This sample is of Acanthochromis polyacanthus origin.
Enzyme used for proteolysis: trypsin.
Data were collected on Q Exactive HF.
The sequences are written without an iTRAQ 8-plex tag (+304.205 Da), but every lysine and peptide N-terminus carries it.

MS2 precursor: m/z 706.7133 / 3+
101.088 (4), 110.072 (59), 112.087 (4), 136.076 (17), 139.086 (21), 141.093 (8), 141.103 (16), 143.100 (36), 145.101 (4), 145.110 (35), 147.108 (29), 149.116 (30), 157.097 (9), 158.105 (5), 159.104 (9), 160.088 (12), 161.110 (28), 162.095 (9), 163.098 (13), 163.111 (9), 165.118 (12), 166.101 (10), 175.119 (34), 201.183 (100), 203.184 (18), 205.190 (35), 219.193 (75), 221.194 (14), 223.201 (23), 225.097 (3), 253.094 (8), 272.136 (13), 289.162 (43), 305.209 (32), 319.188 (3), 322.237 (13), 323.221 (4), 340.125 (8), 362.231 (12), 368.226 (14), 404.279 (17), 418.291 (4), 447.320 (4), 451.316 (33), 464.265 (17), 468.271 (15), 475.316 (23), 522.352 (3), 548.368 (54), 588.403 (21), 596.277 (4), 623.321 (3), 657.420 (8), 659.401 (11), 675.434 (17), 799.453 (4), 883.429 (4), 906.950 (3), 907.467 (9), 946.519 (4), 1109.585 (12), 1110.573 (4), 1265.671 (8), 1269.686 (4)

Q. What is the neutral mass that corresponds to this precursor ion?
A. 2117.118 Da, i.e. (m/z − 1.00728) × 3.

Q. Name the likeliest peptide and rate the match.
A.
  GLLSHDVDADDQPK [99%]

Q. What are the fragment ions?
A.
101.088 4 ?
110.072 59 imm(H)
112.087 4 ?
136.076 17 ?
139.086 21 ?
141.093 8 ?
141.103 16 ?
143.100 36 ?
145.101 4 ?
145.110 35 ?
147.108 29 ?
149.116 30 ?
157.097 9 ?
158.105 5 ?
159.104 9 ?
160.088 12 ?
161.110 28 ?
162.095 9 ?
163.098 13 ?
163.111 9 ?
165.118 12 ?
166.101 10 ?
175.119 34 ?
201.183 100 ?
203.184 18 ?
205.190 35 ?
219.193 75 ?
221.194 14 ?
223.201 23 ?
225.097 3 ?
253.094 8 ?
272.136 13 ?
289.162 43 ?
305.209 32 intact tag
319.188 3 ?
322.237 13 ?
323.221 4 ?
340.125 8 SHD internal
362.231 12 b1
368.226 14 ?
404.279 17 ?
418.291 4 ?
447.320 4 a2
451.316 33 y1
464.265 17 b6^2
468.271 15 ?
475.316 23 b2
522.352 3 ?
548.368 54 y2
588.403 21 b3
596.277 4 ?
623.321 3 ?
657.420 8 b4-H2O
659.401 11 y3-NH3
675.434 17 b4
799.453 4 ?
883.429 4 ?
906.950 3 ?
907.467 9 ?
946.519 4 ?
1109.585 12 ?
1110.573 4 ?
1265.671 8 ?
1269.686 4 ?

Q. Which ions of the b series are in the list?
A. b1, b2, b3, b4 and b6.

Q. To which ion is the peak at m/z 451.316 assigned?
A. m/z 451.316 is identified as y1, representing the last residue (K), charge 1+.

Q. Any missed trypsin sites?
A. No site was missed.

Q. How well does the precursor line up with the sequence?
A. m/z calculated: 706.7144. Resulting error: -1.6 ppm.